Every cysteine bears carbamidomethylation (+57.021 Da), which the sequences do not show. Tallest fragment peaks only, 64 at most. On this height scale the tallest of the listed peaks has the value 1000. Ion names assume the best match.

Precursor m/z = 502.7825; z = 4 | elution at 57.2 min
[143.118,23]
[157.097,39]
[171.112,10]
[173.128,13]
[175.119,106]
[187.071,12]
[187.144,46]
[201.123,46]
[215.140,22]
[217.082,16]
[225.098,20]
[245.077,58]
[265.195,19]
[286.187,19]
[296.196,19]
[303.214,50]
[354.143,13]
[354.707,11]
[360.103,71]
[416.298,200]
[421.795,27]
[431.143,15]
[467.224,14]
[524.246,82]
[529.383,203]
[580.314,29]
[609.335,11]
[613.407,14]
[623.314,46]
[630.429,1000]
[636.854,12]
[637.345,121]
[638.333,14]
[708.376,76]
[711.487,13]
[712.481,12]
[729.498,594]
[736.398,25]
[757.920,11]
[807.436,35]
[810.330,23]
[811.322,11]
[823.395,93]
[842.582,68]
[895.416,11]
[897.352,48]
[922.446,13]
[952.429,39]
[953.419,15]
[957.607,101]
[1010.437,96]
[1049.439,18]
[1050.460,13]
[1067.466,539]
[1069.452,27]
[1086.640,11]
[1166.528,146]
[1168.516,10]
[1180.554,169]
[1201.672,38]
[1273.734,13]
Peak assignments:
y1 +R: 175.12
y2 +K: 303.21
y3 +I: 416.30
y4 +I: 529.38
y4(2+): 265.20
y5 +T: 630.43
y6 +V: 729.50
y7 +I: 842.58
y7(2+): 421.80
y8 +D: 957.61
y9 +E: 1086.64
y10 +D: 1201.67
y11(2+) +A: 636.85
y13(2+) +EL: 757.92
y15(3+) +SH: 580.31
b2 +VG: 157.10
b6: 623.31
b7 +L: 736.40
b8 +A: 807.44
b11 +DED: 1166.53
y2-NH3: 286.19
y5-NH3: 613.41
y6-H2O: 711.49
int GL-CO: 143.12
int GL: 171.11
int LS-CO: 173.13
int AD: 187.07
int TI-CO: 187.14
int LS: 201.12
int TI: 215.14
int DE-CO: 217.08
int SH: 225.10
int DE: 245.08
int SHE: 354.14
int DED: 360.10
int ADED: 431.14
int LSHE: 467.22
ID: VGLSHELADEDIVTIIKR [0.99]
Chemical formula: C88H150N24O29
Monoisotopic mass: 2007.1001 Da
Bond coverage: 15 of 17
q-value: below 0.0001
Species: Sordaria macrospora

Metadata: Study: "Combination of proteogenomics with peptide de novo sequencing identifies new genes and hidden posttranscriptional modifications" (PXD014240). Material from Sordaria macrospora was analysed. Recorded for this sample: strain: R19027 (wild type); genotype: wild type; genome: PRJNA391581; material: mycelium; time: 7 days; medium: BMM liquid medium; method: trypsin digestion, pH 8. The digestion used trypsin.